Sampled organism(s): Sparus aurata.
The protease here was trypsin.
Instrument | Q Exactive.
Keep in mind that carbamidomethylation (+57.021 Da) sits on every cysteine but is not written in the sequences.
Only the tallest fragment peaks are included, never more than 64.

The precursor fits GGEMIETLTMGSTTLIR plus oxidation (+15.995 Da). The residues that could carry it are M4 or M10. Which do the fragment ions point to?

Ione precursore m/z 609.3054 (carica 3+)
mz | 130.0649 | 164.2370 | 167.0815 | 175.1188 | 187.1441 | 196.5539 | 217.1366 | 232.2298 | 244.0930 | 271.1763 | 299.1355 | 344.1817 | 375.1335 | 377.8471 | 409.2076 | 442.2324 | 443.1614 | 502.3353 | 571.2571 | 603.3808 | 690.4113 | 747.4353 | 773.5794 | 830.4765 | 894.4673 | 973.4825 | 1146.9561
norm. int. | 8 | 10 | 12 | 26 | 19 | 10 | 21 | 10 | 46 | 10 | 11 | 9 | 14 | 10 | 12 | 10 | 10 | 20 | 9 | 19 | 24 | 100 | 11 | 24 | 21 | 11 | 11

The modification is placed on M10, which gives GGEMIETLTM(ox)GSTTLIR. The assignment to M10 agrees with b4 at 375.1335 and y8 at 894.4673, while the assignment to M4 does not.

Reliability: 0.99
Marked peaks: y1 175.12 | y4 502.34 | y5 603.38 | y6 690.41 | y7 747.44 | y8 894.47 | b3 244.09 | b4 375.13 | y2-17 271.18 | y8-64 830.48 | internal IET 344.18